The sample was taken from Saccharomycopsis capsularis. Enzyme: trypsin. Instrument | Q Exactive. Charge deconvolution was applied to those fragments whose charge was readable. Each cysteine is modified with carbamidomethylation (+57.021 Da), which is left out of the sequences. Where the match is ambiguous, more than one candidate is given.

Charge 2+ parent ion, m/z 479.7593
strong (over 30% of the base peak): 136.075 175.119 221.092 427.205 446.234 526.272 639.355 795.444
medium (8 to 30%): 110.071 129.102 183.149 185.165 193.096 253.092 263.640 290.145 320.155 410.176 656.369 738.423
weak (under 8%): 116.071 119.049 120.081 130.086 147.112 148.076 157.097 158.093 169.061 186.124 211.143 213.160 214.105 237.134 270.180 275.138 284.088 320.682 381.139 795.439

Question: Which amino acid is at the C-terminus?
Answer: R, that is, arginine.

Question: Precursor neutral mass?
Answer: That works out to 957.504 Da: (m/z − 1.00728) × 2.

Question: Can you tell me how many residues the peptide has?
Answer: Length: 8 residues.

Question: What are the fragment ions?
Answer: {"y1": 175.119, "y2": 290.145, "y3": 427.205, "y4": 526.272, "y4^2": 263.640, "y5": 639.355, "y6": 738.423, "y7": 795.444, "b2": 221.092, "y1-NH3": 158.093, "y3-NH3": 410.176, "a2": 193.096, "GV-CO internal": 129.102, "GV internal": 157.097, "VI-CO internal": 185.165, "VI internal": 213.160, "VH internal": 237.134, "HD internal": 253.092, "GVI internal": 270.180, "imm(H)": 110.071, "imm(Y)": 136.075}

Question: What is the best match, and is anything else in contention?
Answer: YGVIVHDR (99%)

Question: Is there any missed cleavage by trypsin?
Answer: No.

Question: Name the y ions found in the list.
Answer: y1, y2, y3, y4, y5, y6 and y7.